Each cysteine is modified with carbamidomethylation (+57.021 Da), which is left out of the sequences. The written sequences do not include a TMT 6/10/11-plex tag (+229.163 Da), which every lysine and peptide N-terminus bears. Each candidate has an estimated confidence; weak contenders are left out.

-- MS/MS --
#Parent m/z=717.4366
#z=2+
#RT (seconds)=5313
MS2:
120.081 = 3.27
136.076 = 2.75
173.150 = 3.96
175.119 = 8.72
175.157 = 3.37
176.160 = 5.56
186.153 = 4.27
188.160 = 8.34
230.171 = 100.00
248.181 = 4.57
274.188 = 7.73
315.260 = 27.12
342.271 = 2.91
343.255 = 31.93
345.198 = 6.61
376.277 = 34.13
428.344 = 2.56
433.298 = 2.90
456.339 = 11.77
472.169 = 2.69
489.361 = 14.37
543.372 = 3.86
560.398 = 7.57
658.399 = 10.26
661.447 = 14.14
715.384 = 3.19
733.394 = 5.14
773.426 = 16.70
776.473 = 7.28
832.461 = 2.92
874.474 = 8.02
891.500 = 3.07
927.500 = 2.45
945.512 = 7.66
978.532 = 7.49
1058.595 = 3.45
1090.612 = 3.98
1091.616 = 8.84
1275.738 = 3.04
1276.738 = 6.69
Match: ILSDDTALK (confident)
PTMs: only the fixed ones
Chemical formula: C58[13C]8H114N12[15N]2O20
Calculated monoisotopic mass: 1432.8543 Da
Precursor error: +3.0 ppm
Matched intensity: 78%
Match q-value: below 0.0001
Organism: Mus musculus
Order taken from the database: none
What each peak is:
m/z 230.171: tag ion
m/z 315.260: a1
m/z 343.255: b1
m/z 376.277: y1
m/z 428.344: a2
m/z 456.339: b2
m/z 489.361: y2
m/z 543.372: b3
m/z 560.398: y3
m/z 658.399: b4
m/z 661.447: y4
m/z 773.426: b5
m/z 776.473: y5
m/z 874.474: b6
m/z 891.500: y6
m/z 927.500: b7-18
m/z 945.512: b7
m/z 978.532: y7
m/z 1058.595: b8
m/z 1091.616: y8

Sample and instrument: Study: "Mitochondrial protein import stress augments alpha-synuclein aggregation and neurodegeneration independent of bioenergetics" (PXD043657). The sample was sourced from Mus musculus. Sample details: material: spinal cord, Triton X-100 insoluble fraction; extract: 0.5% Triton X-100 insoluble fraction. Digestion of the proteins employed trypsin. Data acquired on Orbitrap Fusion Lumos.